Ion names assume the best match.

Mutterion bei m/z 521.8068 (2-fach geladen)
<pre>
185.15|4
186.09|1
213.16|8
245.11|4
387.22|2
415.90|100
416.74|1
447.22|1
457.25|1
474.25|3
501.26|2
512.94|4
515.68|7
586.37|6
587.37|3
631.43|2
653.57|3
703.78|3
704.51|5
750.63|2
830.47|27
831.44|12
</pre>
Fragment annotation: 245.11 -> y5++ | 586.37 -> y6+ | 830.47 -> y8+ | 415.90 -> y8++ | 213.16 -> b2+ | 457.25 -> b4+ | 653.57 -> b6+ | 185.15 -> a2+ | 512.94 -> p-H2O++ | 831.44 -> y8+ 13C
Candidate sequences:
1. LVPFPVASGR [0.90]
Bond coverage: 4 of 9 | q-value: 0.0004 | Observed mass: 1041.599 Da | Order not fixed by the main ion series: L1-V2, P3-F4, A7-R10

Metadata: The sample was obtained from Cutibacterium granulosum DSM 20700. The peptides come from proteins digested with trypsin. How were the spectra acquired? On Orbitrap Fusion Lumos, using CID. The fragment scans are low resolution (about ±0.5 m/z).